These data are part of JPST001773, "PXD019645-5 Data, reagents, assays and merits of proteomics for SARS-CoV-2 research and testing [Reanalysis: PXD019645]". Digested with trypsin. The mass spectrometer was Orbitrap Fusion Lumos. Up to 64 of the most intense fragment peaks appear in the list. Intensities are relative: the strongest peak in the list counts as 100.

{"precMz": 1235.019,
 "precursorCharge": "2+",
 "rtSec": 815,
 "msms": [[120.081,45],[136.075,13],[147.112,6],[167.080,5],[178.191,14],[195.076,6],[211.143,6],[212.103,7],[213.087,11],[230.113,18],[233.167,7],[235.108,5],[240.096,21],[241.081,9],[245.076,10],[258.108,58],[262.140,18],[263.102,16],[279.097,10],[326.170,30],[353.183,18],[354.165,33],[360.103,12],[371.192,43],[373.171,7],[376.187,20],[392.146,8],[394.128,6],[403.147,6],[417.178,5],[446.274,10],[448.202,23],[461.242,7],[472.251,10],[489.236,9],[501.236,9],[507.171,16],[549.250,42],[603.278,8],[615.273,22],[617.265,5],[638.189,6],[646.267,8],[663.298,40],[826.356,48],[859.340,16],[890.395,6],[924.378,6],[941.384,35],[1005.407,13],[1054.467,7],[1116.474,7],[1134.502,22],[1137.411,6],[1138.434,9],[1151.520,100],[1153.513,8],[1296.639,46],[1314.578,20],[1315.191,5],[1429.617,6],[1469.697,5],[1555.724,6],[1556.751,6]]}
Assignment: QELFDEDYDYPLDYNTGEDK
Match confidence: secure, 99%
Calculated monoisotopic mass: 2468.0180 Da | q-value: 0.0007 | Stretches of unproven order: Q1-E2, F4-Y8, G17-E18
Matched peaks:
120.08: immonium F
136.08: immonium Y
147.11: y1+
211.14: int(PL)
230.11: a2+
235.11: int(FD-CO)
240.10: b2-H2O+
241.08: b2-NH3+
245.08: int(DE)
258.11: b2+
262.14: y2+
263.10: int(FD)
279.10: int(DY)
326.17: int(PLD)
353.18: b3-H2O+
354.17: b3-NH3+
360.10: int(DED)
371.19: b3+
373.17: y3-H2O+
376.19: int(LFD)
392.15: int(FDE)
403.15: int(TGED)
448.20: y4+
489.24: int(DYPL)
501.24: b4-NH3+
507.17: int(FDED)
549.25: y5+
603.28: int(PLDYN)
615.27: b5-H2O+
646.27: y6-NH3+
663.30: y6+
826.36: y7+
859.34: b7-H2O+
941.38: y8+
1054.47: y9+
1134.50: y10-NH3+
1151.52: y10+
1314.58: y11+
1429.62: y12+